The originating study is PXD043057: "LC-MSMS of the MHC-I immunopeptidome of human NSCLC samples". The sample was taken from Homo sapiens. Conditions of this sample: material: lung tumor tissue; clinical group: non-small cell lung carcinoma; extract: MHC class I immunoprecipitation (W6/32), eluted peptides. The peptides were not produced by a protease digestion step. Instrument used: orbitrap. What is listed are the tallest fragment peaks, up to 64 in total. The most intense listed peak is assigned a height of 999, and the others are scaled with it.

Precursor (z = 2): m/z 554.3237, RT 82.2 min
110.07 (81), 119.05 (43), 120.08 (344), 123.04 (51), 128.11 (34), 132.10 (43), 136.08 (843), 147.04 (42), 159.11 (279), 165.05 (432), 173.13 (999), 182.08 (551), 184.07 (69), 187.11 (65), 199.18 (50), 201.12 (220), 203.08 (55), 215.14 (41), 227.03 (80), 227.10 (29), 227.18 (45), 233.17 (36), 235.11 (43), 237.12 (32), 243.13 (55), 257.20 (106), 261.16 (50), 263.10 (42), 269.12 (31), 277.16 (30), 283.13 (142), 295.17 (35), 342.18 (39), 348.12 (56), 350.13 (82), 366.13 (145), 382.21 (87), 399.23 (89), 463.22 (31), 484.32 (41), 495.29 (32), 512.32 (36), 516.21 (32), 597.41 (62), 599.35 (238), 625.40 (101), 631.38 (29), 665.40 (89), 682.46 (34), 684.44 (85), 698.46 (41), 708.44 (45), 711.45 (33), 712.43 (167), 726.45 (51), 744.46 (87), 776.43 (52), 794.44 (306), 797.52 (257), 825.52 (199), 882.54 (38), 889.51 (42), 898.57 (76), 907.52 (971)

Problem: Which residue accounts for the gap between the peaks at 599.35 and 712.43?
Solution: Delta = 113.08; match: leucine or isoleucine (L/I) (residue mass 113.08).

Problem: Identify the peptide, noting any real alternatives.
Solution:
1. SLLERLLTY	99%

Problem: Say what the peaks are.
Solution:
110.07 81 unknown
119.05 43 unknown
120.08 344 unknown
123.04 51 unknown
128.11 34 unknown
132.10 43 unknown
136.08 843 immonium Y
147.04 42 unknown
159.11 279 unknown
165.05 432 unknown
173.13 999 a2
182.08 551 y1
184.07 69 unknown
187.11 65 unknown
199.18 50 internal-LL-CO
201.12 220 b2
203.08 55 unknown
215.14 41 internal-LT
227.03 80 unknown
227.10 29 unknown
227.18 45 internal-LL
233.17 36 unknown
235.11 43 unknown
237.12 32 unknown
243.13 55 internal-LE
257.20 106 unknown
261.16 50 unknown
263.10 42 unknown
269.12 31 unknown
277.16 30 unknown
283.13 142 y2
295.17 35 unknown
342.18 39 unknown
348.12 56 unknown
350.13 82 unknown
366.13 145 unknown
382.21 87 unknown
399.23 89 internal-LER
463.22 31 unknown
484.32 41 internal-RLLT
495.29 32 unknown
512.32 36 internal-LLER
516.21 32 unknown
597.41 62 unknown
599.35 238 b5
625.40 101 unknown
631.38 29 unknown
665.40 89 y5
682.46 34 unknown
684.44 85 a6
698.46 41 unknown
708.44 45 unknown
711.45 33 unknown
712.43 167 b6
726.45 51 unknown
744.46 87 unknown
776.43 52 y6-H2O
794.44 306 y6
797.52 257 a7
825.52 199 b7
882.54 38 unknown
889.51 42 y7-H2O
898.57 76 unknown
907.52 971 y7

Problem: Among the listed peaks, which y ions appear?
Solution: y1, y2, y5, y6 and y7.

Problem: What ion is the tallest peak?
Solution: What appears at m/z 173.13 is a2, namely the first 2 residues (SL), charge 1+, minus CO.